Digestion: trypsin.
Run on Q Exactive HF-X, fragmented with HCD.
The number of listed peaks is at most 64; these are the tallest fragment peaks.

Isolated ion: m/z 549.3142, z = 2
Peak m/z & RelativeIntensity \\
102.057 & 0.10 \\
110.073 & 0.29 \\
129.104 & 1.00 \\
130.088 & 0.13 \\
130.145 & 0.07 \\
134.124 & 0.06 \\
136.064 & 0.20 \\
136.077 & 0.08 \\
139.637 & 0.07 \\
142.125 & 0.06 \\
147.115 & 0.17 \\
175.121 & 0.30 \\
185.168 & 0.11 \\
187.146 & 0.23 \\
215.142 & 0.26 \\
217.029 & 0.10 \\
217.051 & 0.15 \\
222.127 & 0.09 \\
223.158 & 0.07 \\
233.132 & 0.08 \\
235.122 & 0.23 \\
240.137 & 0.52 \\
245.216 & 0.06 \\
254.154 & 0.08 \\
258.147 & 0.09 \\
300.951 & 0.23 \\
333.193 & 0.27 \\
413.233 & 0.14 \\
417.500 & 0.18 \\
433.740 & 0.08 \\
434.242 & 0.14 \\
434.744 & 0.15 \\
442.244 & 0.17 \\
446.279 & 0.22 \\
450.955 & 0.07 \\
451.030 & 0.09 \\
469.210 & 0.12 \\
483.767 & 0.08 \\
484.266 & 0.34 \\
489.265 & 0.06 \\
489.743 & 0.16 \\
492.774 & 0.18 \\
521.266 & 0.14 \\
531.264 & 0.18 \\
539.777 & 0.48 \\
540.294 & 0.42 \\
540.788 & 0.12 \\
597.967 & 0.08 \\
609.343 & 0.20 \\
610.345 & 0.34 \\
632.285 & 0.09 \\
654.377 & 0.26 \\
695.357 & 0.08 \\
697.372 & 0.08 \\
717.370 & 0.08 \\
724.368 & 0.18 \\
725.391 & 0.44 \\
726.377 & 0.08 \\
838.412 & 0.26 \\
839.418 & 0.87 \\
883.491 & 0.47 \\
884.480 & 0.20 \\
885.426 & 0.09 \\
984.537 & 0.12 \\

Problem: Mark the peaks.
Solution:
immonium H: 110.073
y1: 175.121
a2: 187.146
b2: 215.142
b3-H2O: 254.154
y3: 413.233
y9-NH3 2+: 433.740
y9 2+: 442.244
y10-H2O 2+: 483.767
y4: 484.266
y10 2+: 492.774
precursor-H2O 2+: 540.294
precursor-NH3 2+: 540.788
y6: 654.377
y9: 883.491
y10: 984.537

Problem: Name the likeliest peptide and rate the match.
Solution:
1. ITGTAGIAHTR	very high

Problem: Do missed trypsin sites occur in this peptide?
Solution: No.

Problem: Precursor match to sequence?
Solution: m/z calculated: 549.3067. Resulting error: +13.6 ppm.

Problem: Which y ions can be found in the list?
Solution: y1, y3, y4, y6, y9 and y10.

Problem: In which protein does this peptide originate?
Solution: Glutamine--fructose-6-phosphate aminotransferase [isomerizing] (glmS, A0AB35G0H0, Leuconostoc gelidum), residues 64 to 74; number of other genes with the same peptide: 2.